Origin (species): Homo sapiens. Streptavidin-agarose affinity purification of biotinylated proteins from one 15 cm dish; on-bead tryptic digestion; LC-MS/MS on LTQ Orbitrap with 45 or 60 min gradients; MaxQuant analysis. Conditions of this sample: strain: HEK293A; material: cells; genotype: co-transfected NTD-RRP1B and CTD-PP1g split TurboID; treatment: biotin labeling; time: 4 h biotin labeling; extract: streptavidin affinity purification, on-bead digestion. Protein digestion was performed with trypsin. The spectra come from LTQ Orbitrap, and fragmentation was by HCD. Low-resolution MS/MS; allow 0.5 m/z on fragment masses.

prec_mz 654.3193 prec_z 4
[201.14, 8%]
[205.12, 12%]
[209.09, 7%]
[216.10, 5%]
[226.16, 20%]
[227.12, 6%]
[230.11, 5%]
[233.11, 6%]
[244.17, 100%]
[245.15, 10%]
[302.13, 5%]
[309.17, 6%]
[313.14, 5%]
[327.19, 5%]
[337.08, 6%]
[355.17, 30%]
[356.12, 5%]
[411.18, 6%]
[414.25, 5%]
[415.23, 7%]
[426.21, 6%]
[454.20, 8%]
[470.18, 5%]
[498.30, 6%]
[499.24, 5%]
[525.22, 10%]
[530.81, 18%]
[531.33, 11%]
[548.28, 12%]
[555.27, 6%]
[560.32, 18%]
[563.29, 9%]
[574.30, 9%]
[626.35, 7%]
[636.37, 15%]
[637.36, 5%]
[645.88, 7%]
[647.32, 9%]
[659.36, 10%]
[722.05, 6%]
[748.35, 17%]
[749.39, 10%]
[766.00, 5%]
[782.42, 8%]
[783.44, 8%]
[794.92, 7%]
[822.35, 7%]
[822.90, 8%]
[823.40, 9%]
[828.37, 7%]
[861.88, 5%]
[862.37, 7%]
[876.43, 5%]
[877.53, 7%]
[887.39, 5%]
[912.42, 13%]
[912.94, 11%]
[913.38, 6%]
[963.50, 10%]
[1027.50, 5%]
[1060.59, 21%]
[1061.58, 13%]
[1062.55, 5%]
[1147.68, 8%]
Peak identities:
205.12  a2
233.11  b2
302.13  b3-H2O
415.23  b4-H2O
530.81  y10++
548.28  y5
645.88  y12++
647.32  y6
748.35  y7
749.39  y7 isotope
861.88  y16++
876.43  y8
912.42  y17++
963.50  y9
1060.59  y10
1061.58  y10 isotope
Top candidate: MTSLETKTSDTETEPSKTVSTANR
Probability: 99%
Alternatives: none
Monoisotopic mass: 2613.2440 Da
Precursor error: +1.6 ppm
Bond coverage: 10 of 23
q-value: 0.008
Protein match: Proliferation marker protein Ki-67 (MKI67, P46013)
Species: Homo sapiens